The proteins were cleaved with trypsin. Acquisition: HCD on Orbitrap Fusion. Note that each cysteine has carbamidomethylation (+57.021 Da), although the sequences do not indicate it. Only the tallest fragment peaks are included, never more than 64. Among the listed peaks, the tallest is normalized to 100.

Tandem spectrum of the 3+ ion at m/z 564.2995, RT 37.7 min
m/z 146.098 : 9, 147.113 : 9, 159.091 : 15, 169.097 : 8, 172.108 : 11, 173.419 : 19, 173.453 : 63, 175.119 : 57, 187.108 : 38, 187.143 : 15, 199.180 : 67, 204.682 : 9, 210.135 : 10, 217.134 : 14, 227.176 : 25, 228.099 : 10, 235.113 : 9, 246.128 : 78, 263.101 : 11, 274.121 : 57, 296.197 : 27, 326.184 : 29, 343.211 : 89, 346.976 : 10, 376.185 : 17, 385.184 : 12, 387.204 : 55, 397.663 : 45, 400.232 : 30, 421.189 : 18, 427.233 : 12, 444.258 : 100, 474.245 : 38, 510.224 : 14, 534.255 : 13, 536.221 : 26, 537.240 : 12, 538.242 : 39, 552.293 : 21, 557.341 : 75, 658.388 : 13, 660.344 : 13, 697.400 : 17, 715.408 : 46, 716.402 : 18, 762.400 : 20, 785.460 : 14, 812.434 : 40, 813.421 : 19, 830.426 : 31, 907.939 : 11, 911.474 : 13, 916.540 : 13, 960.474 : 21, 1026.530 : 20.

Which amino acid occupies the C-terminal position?
R, arginine.

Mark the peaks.
175.119: y1 +R, 343.211: y3 +PA, 172.108: y3++, 444.258: y4 +T, 557.341: y5 +L, 658.388: y6 +T, 715.408: y7 +G, 830.426: y8 +D, 227.176: b2 +IL, 387.204: b3 +C, 762.400: b6 +LFD, 326.184: y3-NH3, 427.233: y4-NH3, 697.400: y7-H2O, 812.434: y8-H2O, 813.421: y8-NH3, 1026.530: y10-H2O, 199.180: a2, 169.097: int. PA, 246.128: int. LC-CO, 263.101: int. FD, 274.121: int. LC, 376.185: int. LFD, 421.189: int. CLF, 536.221: int. CLFD

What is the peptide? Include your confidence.
ILCLFDVDGTLTPAR
Match confidence: confident

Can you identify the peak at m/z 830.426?
The ion observed at m/z 830.426 is y8. It represents the last 8 residues (DGTLTPAR), charge 1+.

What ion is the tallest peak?
That peak, m/z 444.258, is y4: the last 4 residues (TPAR), charge 1+.

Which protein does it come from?
Phosphomannomutase 1 (Pmm1, O35621), residues 14 to 28.

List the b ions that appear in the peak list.
b2, b3 and b6.